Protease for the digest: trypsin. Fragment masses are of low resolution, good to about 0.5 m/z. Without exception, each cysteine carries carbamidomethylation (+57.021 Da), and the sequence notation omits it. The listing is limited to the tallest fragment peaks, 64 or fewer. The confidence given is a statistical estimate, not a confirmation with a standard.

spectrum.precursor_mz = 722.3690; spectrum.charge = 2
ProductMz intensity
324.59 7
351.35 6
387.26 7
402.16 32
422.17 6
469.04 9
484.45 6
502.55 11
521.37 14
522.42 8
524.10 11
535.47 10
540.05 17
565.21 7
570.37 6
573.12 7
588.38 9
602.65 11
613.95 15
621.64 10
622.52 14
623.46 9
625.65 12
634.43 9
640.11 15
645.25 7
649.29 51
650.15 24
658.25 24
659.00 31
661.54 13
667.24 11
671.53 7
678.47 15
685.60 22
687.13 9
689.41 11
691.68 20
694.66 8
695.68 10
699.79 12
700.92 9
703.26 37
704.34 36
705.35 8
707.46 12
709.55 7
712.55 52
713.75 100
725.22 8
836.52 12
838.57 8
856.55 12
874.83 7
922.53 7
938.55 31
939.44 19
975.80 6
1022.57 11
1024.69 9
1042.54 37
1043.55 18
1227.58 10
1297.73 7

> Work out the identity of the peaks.
351.35,y7-H2O²⁺
402.16,b4
422.17,y4
484.45,y9-H2O²⁺
535.47,y5
570.37,b6-H2O
588.38,b6
613.95,b12²⁺
622.52,y6
649.29,b13²⁺ or y13-H2O²⁺
707.46,b7-H2O
713.75,parent-H2O²⁺
725.22,b7
838.57,y8-H2O
856.55,y8
1022.57,b10
1042.54,y10
1043.55,y10 13C

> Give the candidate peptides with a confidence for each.
KGTDGEHPSIGFAK (high, 99%)

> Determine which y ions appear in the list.
y4, y5, y6, y8 and y10.

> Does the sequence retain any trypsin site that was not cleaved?
Uncut after K1; total 1.

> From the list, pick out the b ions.
b4, b6, b7, b10 and b12.

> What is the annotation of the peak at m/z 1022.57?
m/z 1022.57, ion b10, the first 10 residues (KGTDGEHPSI), charge 1+.